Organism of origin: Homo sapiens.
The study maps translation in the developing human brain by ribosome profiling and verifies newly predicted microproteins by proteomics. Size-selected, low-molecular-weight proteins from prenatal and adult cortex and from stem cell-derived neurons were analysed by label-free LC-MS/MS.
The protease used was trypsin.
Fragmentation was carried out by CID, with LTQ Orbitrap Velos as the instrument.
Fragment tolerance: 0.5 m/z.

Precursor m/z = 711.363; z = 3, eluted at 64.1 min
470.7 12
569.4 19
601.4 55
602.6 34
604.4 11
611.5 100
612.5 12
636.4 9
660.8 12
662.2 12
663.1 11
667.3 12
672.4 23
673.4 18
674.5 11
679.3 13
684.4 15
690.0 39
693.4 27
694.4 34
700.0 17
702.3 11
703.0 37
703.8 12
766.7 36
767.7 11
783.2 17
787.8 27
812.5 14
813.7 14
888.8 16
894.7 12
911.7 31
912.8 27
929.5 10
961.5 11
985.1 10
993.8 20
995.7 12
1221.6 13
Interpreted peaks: 601.4 y_5, 672.4 y_6 +A, 961.5 y_8 +C(+71.04)D, 1221.6 y_10 +PY, 611.5 y_10^2, 660.8 y_11^2 +V, 888.8 y_15^2, 569.4 b_5, 812.5 b_7 +EN, 911.7 b_8 +V, 766.7 b_13^2, 929.5 b_16^2 +PTQ, 993.8 b_17^2 or y_17-H2O^2
Plausible peptides:
* KDLLVENVPYC(+71.04)DAPTQKQ (0.99)
Molecular formula: C93H150N24O31S | Calculated monoisotopic mass: 2131.0620 Da | Intensity explained: 43% | Bonds covered: 8 of 17 | Precursor neutral mass: 2131.067 Da | Order taken from the database: K1-L3, L4-V5, E6-N7, P9-Y10, C11-D12, P14-Q16, K17-Q18